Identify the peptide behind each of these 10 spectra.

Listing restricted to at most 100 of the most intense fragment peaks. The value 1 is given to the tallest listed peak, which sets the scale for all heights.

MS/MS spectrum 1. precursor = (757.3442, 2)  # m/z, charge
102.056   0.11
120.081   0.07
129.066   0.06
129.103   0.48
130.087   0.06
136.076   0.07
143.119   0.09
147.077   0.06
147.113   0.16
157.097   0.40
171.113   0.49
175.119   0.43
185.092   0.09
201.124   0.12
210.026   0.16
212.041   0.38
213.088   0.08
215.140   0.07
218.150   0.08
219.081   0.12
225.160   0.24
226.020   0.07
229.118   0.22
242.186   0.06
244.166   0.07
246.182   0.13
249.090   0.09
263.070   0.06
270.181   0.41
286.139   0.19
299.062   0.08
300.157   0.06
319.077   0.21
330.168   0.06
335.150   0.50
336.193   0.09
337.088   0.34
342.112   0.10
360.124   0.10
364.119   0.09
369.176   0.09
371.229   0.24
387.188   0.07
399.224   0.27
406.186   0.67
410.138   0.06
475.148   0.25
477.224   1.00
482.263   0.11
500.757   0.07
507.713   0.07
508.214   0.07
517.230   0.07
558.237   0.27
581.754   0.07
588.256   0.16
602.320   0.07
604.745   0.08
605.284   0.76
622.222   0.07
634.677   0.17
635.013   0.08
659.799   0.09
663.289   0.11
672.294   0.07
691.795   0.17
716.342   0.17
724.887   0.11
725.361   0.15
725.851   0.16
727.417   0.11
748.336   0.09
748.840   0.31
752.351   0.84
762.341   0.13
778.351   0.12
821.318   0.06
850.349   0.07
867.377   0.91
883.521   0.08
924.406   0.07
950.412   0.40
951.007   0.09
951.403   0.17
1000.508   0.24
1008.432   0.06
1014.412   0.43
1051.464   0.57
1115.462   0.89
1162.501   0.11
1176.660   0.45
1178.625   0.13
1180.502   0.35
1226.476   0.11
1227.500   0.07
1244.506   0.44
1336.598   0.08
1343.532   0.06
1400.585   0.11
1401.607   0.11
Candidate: IGVETM[Oxidation]DFQAAC[Carbamidomethyl]R (high, 99%)
What each peak is: 477.224 -> y4, 867.377 -> y7, 1115.462 -> y9, 752.351 -> y6, 605.284 -> y5, 406.186 -> y3, 1051.464 -> y9-CH4SO, 335.150 -> y2, 171.113 -> b2, 129.103 -> internal GV-CO, 1244.506 -> y10, 1014.412 -> y8, 175.119 -> y1, 270.181 -> b3, 157.097 -> internal GV, 950.412 -> y8-CH4SO, 1180.502 -> y10-CH4SO, 399.224 -> b4, 558.237 -> y9++, 371.229 -> a4, 229.118 -> internal VE, 286.139 -> internal GVE, 691.795 -> y12-H2O++, 588.256 -> y5-NH3, 762.341 -> b7, 201.124 -> internal VE-CO, 482.263 -> b5-H2O, 102.056 -> imm(E), 663.289 -> y11-H2O++, 1162.501 -> b11-NH3, 1400.585 -> y12, 364.119 -> internal TM[Oxidation]D, 249.090 -> internal TM[Oxidation], 143.119 -> a2, 748.336 -> prec-H2O++, 1336.598 -> y12-CH4SO, 120.081 -> imm(F), 387.188 -> internal GVET, 508.214 -> y8++ 13C, 507.713 -> y8++, 850.349 -> y7-NH3, 672.294 -> y11++, 330.168 -> internal VET, 263.070 -> internal M[Oxidation]D, 242.186 -> a3, 410.138 -> internal M[Oxidation]DF

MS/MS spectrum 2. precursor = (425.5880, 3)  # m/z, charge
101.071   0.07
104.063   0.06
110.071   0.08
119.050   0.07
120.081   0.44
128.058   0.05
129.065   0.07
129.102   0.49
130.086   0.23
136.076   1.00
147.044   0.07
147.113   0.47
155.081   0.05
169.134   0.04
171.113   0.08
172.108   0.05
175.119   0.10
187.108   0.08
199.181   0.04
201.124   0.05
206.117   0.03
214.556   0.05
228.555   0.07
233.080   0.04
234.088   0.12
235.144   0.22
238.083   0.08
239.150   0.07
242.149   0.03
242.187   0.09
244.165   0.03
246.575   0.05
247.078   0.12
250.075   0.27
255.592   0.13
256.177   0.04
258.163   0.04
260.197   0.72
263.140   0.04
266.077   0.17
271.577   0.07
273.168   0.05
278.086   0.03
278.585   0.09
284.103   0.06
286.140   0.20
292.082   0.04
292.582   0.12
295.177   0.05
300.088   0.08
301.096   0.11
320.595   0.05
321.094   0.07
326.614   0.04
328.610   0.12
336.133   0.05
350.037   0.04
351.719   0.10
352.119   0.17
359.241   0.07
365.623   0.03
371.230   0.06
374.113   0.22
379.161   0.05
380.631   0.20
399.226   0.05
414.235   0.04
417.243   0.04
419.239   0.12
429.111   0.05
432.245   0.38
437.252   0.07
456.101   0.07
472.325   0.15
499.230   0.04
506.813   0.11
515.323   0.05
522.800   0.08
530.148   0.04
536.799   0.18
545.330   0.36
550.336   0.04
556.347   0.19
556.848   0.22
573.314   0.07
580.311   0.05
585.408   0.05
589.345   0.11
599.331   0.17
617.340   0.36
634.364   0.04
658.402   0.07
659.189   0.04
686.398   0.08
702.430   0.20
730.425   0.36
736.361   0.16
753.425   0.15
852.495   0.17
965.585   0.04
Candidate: YVRPTLLGDLK (high, 99%)
What each peak is: 136.076 -> imm(Y), 260.197 -> y2, 129.102 -> y1-H2O, 147.113 -> y1, 432.245 -> y4, 617.340 -> b5, 545.330 -> y5, 730.425 -> b6, 130.086 -> y1-NH3, 235.144 -> a2, 556.848 -> y10++ 13C, 286.140 -> internal LGD, 702.430 -> a6, 556.347 -> y10++, 599.331 -> b5-H2O, 419.239 -> b3, 506.813 -> y9++, 589.345 -> a5, 242.187 -> y2-H2O, 371.230 -> y7-H2O++, 273.168 -> y5++, 399.226 -> internal LLGD, 263.140 -> b2, 414.235 -> y4-H2O

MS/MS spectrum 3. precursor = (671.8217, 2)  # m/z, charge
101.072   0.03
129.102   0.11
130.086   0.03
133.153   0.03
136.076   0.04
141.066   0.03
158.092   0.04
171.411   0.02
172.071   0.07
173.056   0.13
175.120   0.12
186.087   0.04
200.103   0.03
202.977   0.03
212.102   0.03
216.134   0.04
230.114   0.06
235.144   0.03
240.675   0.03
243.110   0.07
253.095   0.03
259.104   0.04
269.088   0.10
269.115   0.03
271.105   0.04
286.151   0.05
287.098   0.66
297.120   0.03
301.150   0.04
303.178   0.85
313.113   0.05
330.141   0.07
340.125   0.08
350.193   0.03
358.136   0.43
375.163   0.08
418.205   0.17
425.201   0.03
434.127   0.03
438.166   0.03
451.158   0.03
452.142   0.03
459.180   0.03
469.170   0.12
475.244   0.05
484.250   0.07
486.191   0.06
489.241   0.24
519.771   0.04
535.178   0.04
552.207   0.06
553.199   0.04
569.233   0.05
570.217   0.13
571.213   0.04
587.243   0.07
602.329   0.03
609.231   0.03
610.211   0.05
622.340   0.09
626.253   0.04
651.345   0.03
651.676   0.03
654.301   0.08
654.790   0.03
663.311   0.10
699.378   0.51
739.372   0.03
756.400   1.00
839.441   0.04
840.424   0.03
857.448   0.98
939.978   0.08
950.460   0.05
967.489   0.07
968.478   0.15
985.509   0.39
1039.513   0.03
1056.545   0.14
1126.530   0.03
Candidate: DGNAQTGPLADQR (high, 99%)
What each peak is: 756.400 -> y7, 857.448 -> y8, 303.178 -> y2, 287.098 -> b3, 699.378 -> y6, 358.136 -> b4, 985.509 -> y9, 489.241 -> y4, 418.205 -> y3, 968.478 -> y9-NH3, 1056.545 -> y10, 570.217 -> b6-NH3, 173.056 -> b2, 175.120 -> y1, 469.170 -> b5-NH3, 269.088 -> b3-H2O, 663.311 -> prec-NH3++, 340.125 -> b4-H2O, 967.489 -> y9-H2O, 484.250 -> y9-H2O++, 330.141 -> a4, 243.110 -> internal GNA, 172.071 -> internal GN, 587.243 -> b6, 230.114 -> internal QT, 486.191 -> b5, 286.151 -> y2-NH3, 569.233 -> b6-H2O, 626.253 -> b7-H2O, 158.092 -> y1-NH3, 259.104 -> a3, 519.771 -> y10-H2O++, 186.087 -> internal NA, 839.441 -> y8-H2O, 301.150 -> internal AQT, 739.372 -> y7-NH3, 602.329 -> y5, 350.193 -> y6++, 200.103 -> internal AQ, 1039.513 -> y10-NH3, 840.424 -> y8-NH3, 212.102 -> internal QT-H2O, 101.072 -> imm(Q)

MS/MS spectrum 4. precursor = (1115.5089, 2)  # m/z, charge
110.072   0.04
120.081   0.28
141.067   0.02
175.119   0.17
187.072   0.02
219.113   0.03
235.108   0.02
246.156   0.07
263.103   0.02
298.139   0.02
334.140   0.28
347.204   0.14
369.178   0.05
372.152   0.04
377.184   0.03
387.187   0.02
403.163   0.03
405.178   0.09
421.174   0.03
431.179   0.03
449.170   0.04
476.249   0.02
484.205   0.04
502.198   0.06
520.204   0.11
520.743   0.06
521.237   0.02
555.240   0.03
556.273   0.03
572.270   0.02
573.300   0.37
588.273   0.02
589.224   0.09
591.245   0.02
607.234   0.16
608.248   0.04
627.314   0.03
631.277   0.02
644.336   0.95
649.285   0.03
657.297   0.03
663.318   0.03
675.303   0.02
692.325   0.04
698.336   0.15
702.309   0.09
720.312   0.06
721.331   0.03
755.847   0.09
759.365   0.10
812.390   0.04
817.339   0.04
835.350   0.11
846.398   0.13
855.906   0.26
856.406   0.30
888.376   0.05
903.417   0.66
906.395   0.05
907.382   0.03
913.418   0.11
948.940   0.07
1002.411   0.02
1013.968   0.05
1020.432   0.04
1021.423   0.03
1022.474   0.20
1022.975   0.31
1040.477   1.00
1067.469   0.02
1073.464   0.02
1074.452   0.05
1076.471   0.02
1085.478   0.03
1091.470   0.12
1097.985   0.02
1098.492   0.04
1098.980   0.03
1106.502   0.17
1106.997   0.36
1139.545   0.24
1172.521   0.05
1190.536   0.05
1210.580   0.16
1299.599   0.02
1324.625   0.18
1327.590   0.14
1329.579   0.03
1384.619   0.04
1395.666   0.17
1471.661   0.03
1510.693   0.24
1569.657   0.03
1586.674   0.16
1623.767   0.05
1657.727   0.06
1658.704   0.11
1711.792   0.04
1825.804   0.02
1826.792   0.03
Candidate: ADFADSIDANAVHGSDAPETAR (high, 99%)
What each peak is: 1040.477 -> y10, 644.336 -> y6, 903.417 -> y9, 573.300 -> y5, 1106.997 -> prec-NH3++, 1022.975 -> y20++ 13C, 856.406 -> y17++ 13C, 120.081 -> imm(F), 334.140 -> b3, 855.906 -> y17++, 1510.693 -> y15, 1139.545 -> y11, 1022.474 -> y20++, 1324.625 -> y13, 1106.502 -> prec-H2O++, 1395.666 -> y14, 175.119 -> y1, 1210.580 -> y12, 1586.674 -> b16, 607.234 -> b6, 698.336 -> y14++, 1327.590 -> b13, 347.204 -> y3, 846.398 -> y8, 1091.470 -> b11, 520.204 -> b5, 835.350 -> b8, 913.418 -> y18++, 759.365 -> y7, 702.309 -> b7-H2O, 755.847 -> y15++, 589.224 -> b6-H2O, 405.178 -> b4, 246.156 -> y2, 948.940 -> y19++, 1657.727 -> b17, 720.312 -> b7, 502.198 -> b5-H2O, 888.376 -> b9-H2O, 1190.536 -> b12, 1623.767 -> y16, 906.395 -> b9, 1074.452 -> b11-NH3, 1172.521 -> b12-H2O, 1013.968 -> y20-NH3++, 812.390 -> y16++, 449.170 -> internal DFAD, 110.072 -> imm(H), 1020.432 -> b10, 692.325 -> a7, 1384.619 -> b14, 372.152 -> internal DANA, 817.339 -> b8-H2O, 219.113 -> internal FA, 1471.661 -> b15, 556.273 -> y5-NH3, 377.184 -> a4, 421.174 -> internal FADS, 1569.657 -> b16-NH3, 431.179 -> internal DSID, 627.314 -> y6-NH3, 187.072 -> b2, 476.249 -> y4, 263.103 -> internal DF, 1002.411 -> b10-H2O, 235.108 -> internal DF-CO, 1073.464 -> b11-H2O, 298.139 -> internal APE, 387.187 -> internal ADSI, 1299.599 -> a13

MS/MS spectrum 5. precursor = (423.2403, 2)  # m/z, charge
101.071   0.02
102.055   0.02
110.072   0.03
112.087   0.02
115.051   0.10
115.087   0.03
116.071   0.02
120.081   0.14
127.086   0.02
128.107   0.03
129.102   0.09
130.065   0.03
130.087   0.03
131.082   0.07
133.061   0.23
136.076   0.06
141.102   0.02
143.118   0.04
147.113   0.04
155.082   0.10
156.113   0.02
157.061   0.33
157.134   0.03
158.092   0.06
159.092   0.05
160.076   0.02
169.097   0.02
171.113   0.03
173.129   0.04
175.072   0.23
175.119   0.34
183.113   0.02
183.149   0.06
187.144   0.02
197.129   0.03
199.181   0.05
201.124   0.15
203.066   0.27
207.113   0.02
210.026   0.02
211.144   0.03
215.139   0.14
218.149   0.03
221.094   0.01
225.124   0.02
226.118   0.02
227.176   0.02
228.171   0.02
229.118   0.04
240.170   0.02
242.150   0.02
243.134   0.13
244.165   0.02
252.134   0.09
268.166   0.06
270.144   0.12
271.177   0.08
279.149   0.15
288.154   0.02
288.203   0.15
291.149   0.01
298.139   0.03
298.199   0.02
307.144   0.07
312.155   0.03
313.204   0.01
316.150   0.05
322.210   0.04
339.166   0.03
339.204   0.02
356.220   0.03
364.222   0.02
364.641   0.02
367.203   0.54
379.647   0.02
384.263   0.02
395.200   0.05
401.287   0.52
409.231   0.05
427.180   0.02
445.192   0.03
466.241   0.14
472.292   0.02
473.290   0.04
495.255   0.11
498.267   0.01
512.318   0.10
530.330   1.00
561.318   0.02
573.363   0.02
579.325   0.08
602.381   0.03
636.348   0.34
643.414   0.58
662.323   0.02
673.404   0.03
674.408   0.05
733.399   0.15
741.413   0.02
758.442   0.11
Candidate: SDIEILR (high, 99%)
What each peak is: 530.330 -> y4, 643.414 -> y5, 401.287 -> y3, 175.119 -> y1, 203.066 -> b2, 175.072 -> a2, 288.203 -> y2, 201.124 -> internal DI-CO, 215.139 -> internal IE-CO, 243.134 -> internal IE, 758.442 -> y6, 512.318 -> y4-H2O, 271.177 -> y2-NH3, 158.092 -> y1-NH3, 316.150 -> b3, 199.181 -> internal IL-CO, 322.210 -> y5++, 229.118 -> internal DI, 298.139 -> b3-H2O, 445.192 -> b4, 356.220 -> internal IEI, 288.154 -> a3, 384.263 -> y3-NH3, 225.124 -> internal IE-H2O, 112.087 -> imm(R-NH3), 102.055 -> imm(E), 227.176 -> internal IL, 427.180 -> b4-H2O, 741.413 -> y6-NH3, 313.204 -> y5-H2O++

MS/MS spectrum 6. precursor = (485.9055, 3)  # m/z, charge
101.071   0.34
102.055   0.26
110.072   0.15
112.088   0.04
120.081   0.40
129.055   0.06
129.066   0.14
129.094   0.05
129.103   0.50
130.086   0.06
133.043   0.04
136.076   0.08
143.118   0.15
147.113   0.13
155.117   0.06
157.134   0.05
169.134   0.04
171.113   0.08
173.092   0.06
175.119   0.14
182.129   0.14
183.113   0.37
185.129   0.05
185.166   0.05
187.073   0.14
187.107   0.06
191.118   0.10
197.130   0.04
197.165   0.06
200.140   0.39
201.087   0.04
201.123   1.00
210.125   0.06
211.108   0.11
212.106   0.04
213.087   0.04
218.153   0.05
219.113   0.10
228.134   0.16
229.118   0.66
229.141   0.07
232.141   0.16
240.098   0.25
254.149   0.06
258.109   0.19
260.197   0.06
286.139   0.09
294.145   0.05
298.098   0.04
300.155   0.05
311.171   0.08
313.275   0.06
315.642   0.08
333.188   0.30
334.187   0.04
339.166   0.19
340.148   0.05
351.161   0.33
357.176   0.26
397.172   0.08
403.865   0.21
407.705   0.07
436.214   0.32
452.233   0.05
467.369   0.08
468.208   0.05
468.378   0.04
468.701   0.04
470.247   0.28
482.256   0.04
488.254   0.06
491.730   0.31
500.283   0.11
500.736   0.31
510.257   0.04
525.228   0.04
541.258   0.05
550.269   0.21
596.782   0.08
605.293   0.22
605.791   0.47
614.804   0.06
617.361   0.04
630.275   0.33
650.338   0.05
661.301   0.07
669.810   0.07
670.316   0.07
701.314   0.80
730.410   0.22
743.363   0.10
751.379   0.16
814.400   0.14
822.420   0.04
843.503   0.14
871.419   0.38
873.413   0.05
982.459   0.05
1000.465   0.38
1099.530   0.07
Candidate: VEQVEGIAC[Carbamidomethyl]HTGR (high, 99%)
What each peak is: 201.123 -> a2, 701.314 -> y6, 229.118 -> b2, 605.791 -> y11-NH3++, 200.140 -> internal QV-CO, 871.419 -> y8, 1000.465 -> y9, 101.071 -> imm(Q), 630.275 -> y5, 351.161 -> y6++, 436.214 -> y8++, 491.730 -> y9-H2O++, 500.736 -> y9++, 333.188 -> y3, 470.247 -> y4, 102.055 -> imm(E), 357.176 -> b3, 240.098 -> internal EQ-H2O, 605.293 -> y11-H2O++, 550.269 -> y10++, 339.166 -> b3-H2O, 258.109 -> internal EQ, 228.134 -> internal QV, 232.141 -> y2, 110.072 -> imm(H), 143.118 -> internal GI-CO, 814.400 -> y7, 187.073 -> internal EG, 175.119 -> y1, 211.108 -> b2-H2O, 286.139 -> internal VEG, 315.642 -> y5++, 171.113 -> internal GI, 670.316 -> y12-H2O++ 13C, 1099.530 -> y10, 407.705 -> y7++, 669.810 -> y12-H2O++, 982.459 -> y9-H2O, 300.155 -> internal EGI, 452.233 -> y4-H2O, 340.148 -> b3-NH3, 157.134 -> internal IA-CO, 185.129 -> internal IA, 133.043 -> imm(C(cam)), 298.098 -> internal C[Carbamidomethyl]H, 112.088 -> imm(R-NH3)

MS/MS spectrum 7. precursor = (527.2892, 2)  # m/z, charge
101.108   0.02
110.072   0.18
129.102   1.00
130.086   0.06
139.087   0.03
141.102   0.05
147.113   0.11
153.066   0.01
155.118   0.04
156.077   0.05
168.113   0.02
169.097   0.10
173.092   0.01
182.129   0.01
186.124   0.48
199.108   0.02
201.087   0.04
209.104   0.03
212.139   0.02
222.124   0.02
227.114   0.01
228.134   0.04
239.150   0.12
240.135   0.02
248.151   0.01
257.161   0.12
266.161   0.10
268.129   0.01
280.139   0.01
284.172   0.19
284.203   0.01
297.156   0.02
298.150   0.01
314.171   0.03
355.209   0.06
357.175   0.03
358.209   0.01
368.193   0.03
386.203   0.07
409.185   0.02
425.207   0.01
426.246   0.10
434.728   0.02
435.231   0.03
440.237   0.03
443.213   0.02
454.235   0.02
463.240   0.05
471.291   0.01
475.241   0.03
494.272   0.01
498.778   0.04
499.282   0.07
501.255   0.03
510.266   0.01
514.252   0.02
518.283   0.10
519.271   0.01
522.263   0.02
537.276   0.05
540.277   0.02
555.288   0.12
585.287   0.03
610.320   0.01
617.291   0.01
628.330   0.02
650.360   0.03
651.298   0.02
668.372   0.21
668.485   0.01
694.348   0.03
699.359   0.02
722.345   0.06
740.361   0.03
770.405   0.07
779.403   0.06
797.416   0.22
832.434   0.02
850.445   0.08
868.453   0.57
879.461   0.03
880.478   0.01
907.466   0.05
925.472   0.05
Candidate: GKAELEAAHK (high, 99%)
What each peak is: 129.102 -> y1-H2O, 868.453 -> y8, 186.124 -> b2, 797.416 -> y7, 668.372 -> y6, 284.172 -> y2, 110.072 -> imm(H), 239.150 -> b3-H2O, 257.161 -> b3, 555.288 -> y5, 147.113 -> y1, 426.246 -> y4, 266.161 -> y2-H2O, 518.283 -> prec-H2O++, 169.097 -> b2-NH3, 850.445 -> y8-H2O, 770.405 -> b8, 386.203 -> b4, 355.209 -> y3, 779.403 -> y7-H2O, 130.086 -> y1-NH3, 907.466 -> b9, 537.276 -> y5-H2O, 498.778 -> y9++, 201.087 -> internal AE, 650.360 -> y6-H2O, 314.171 -> internal AEL, 209.104 -> internal AH, 368.193 -> b4-H2O, 409.185 -> internal EAAH, 168.113 -> b2-H2O, 454.235 -> b9++, 434.728 -> y8++, 240.135 -> b3-NH3, 628.330 -> b6, 101.108 -> imm(K), 443.213 -> internal AELE, 173.092 -> internal AE-CO, 358.209 -> a4, 280.139 -> internal AAH, 610.320 -> b6-H2O

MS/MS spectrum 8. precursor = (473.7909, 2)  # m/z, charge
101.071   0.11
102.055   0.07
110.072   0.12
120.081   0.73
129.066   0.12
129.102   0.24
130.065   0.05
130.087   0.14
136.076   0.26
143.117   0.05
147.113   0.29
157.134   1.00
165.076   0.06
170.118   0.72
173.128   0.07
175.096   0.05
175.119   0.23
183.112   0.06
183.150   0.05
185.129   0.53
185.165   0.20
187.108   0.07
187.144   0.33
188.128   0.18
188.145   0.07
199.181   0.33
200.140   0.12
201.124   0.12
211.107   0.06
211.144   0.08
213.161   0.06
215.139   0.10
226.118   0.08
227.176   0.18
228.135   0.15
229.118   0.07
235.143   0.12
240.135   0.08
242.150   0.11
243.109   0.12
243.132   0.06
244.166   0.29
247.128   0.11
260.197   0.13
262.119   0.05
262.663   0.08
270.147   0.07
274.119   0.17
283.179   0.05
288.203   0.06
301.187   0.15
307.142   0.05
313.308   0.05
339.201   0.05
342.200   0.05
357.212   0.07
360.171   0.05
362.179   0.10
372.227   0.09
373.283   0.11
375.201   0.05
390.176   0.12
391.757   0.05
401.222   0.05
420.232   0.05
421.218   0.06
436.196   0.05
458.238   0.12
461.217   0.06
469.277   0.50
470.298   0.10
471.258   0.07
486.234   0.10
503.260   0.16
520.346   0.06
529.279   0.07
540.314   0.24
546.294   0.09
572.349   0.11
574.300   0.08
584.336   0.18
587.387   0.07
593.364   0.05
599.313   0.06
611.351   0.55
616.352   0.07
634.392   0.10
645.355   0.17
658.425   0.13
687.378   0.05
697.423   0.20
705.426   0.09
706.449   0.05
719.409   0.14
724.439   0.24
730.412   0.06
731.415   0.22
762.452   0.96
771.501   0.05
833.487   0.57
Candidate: LAGANFLLK (high, 99%)
What each peak is: 157.134 -> a2, 762.452 -> y7, 120.081 -> imm(F), 833.487 -> y8, 185.129 -> b2, 147.113 -> y1, 129.102 -> y1-H2O, 130.087 -> y1-NH3, 260.197 -> y2, 390.176 -> internal GANF, 243.109 -> internal GAN, 373.283 -> y3, 242.150 -> b3, 634.392 -> y5, 705.426 -> y6, 574.300 -> b6, 520.346 -> y4, 687.378 -> b7, 375.201 -> internal NFL

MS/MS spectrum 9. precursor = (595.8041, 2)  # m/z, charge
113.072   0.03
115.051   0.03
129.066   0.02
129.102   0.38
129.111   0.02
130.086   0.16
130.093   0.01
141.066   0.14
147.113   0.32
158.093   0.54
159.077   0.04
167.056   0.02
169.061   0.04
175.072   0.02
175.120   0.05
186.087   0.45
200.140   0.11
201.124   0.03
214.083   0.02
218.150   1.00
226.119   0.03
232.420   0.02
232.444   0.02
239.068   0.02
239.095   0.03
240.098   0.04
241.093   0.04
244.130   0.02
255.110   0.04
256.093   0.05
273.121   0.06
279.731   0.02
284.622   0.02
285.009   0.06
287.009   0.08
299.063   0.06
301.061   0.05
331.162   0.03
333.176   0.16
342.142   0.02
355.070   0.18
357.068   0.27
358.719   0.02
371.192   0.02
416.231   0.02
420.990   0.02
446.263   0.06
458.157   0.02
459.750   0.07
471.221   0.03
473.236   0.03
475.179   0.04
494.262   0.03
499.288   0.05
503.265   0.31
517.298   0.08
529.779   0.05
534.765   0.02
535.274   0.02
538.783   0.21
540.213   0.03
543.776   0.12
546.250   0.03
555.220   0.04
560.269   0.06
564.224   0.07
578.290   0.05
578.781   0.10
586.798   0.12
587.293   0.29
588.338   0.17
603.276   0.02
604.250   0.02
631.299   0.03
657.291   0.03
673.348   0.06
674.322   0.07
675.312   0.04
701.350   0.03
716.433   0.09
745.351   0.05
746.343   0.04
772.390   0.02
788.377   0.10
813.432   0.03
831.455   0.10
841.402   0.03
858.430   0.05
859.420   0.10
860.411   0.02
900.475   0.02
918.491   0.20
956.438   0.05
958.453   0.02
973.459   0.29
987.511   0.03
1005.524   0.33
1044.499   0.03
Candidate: NASSDKAAIDAK (high, 99%)
What each peak is: 218.150 -> y2, 158.093 -> a2, 186.087 -> b2, 129.102 -> y1-H2O, 1005.524 -> y10, 147.113 -> y1, 503.265 -> y10++, 973.459 -> b10, 587.293 -> prec-NH3++, 538.783 -> y11++, 918.491 -> y9, 588.338 -> y6, 333.176 -> y3, 130.086 -> y1-NH3, 141.066 -> internal AS-H2O, 586.798 -> prec-H2O++, 200.140 -> y2-H2O, 831.455 -> y8, 716.433 -> y7, 517.298 -> y5, 674.322 -> b7, 459.750 -> y9++, 446.263 -> y4, 273.121 -> b3, 499.288 -> y5-H2O, 529.779 -> y11-H2O++, 745.351 -> b8, 256.093 -> b3-NH3, 858.430 -> b9, 956.438 -> b10-NH3, 475.179 -> b5, 159.077 -> internal AS, 255.110 -> b3-H2O, 169.061 -> b2-NH3, 494.262 -> y10-H2O++, 987.511 -> y10-H2O, 201.124 -> y2-NH3, 841.402 -> b9-NH3, 657.291 -> b7-NH3, 331.162 -> internal SDK, 1044.499 -> b11, 416.231 -> y8++, 244.130 -> internal DK, 603.276 -> b6, 342.142 -> b4-H2O, 175.072 -> internal SS, 458.157 -> b5-NH3, 900.475 -> y9-H2O, 371.192 -> internal AAID, 358.719 -> y7++

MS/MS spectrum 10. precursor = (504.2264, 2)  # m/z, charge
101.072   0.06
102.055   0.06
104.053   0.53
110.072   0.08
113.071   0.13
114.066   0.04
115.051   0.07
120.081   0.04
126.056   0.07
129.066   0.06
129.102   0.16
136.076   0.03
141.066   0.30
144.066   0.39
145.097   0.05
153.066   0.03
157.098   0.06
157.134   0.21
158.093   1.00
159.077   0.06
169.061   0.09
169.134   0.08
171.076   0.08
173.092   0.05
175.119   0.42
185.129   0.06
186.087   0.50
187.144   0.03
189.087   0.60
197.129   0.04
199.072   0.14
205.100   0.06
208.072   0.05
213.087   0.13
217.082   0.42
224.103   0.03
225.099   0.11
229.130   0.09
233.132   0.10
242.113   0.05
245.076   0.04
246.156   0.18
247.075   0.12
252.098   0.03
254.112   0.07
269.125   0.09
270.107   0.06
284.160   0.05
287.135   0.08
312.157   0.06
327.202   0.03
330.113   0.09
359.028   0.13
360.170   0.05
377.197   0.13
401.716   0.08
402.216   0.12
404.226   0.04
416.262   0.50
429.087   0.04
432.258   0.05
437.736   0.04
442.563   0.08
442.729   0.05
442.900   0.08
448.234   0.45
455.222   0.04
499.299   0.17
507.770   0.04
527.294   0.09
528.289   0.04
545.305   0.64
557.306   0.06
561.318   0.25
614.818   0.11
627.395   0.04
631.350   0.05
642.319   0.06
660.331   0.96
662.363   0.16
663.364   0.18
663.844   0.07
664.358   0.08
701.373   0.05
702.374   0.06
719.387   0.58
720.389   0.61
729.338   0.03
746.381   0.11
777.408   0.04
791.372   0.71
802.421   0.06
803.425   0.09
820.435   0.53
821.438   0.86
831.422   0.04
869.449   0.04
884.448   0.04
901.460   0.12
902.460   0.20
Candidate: DTMDEGIAR (high, 99%)
What each peak is: 158.093 -> y1-NH3, 660.331 -> y6, 791.372 -> y7, 545.305 -> y5, 189.087 -> a2, 104.053 -> imm(M), 416.262 -> y4, 217.082 -> b2, 175.119 -> y1, 246.156 -> y2, 199.072 -> b2-H2O, 229.130 -> y2-NH3, 527.294 -> y5-H2O, 330.113 -> b3-H2O, 102.055 -> imm(E), 642.319 -> y6-H2O

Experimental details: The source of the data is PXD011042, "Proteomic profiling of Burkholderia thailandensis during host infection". The study's record names Homo sapiens and Burkholderia thailandensis. Protein cleavage by trypsin. The instrument used was Q Exactive.